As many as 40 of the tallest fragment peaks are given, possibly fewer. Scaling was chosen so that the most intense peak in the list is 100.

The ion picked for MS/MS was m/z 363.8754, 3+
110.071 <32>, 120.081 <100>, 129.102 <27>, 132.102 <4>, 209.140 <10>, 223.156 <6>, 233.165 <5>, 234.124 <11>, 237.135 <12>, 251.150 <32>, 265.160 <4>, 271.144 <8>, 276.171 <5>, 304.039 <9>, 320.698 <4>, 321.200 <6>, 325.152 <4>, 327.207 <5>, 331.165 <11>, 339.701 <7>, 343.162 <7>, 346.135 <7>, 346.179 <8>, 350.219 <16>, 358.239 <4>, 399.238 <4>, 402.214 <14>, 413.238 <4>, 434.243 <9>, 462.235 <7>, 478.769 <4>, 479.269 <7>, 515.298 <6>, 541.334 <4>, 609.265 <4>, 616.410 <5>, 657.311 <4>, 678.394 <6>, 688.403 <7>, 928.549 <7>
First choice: FKGELIHVF
Posterior probability: 0.99
Lower-ranked matches: n/a
Modifications: none
Elemental formula: C54H80N12O12
Error: +2.3 ppm
Matched intensity: 59%
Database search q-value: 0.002
Organism: Homo sapiens
Observed mass: 1088.604 Da
Marked peaks: H immonium at 110.071; F immonium at 120.081; int(HV-CO) at 209.140; int(IH-CO) at 223.156; int(HV) at 237.135; int(IH) at 251.150; b2 at 276.171; int(IHV) at 350.219; y3 at 402.214; b7(2+) at 413.238; a4 at 434.243; b4 at 462.235; y4 at 515.298; b6 at 688.403

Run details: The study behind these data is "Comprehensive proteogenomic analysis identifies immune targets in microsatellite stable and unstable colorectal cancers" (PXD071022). The material is from Homo sapiens. The sample: material: primary tumor tissue (colon); clinical group: colorectal adenocarcinoma; extract: HLA class I peptides (W6/32 immunoprecipitation). These are peptides measured without any protease digest. Measurements were performed with Orbitrap Ascend as the instrument.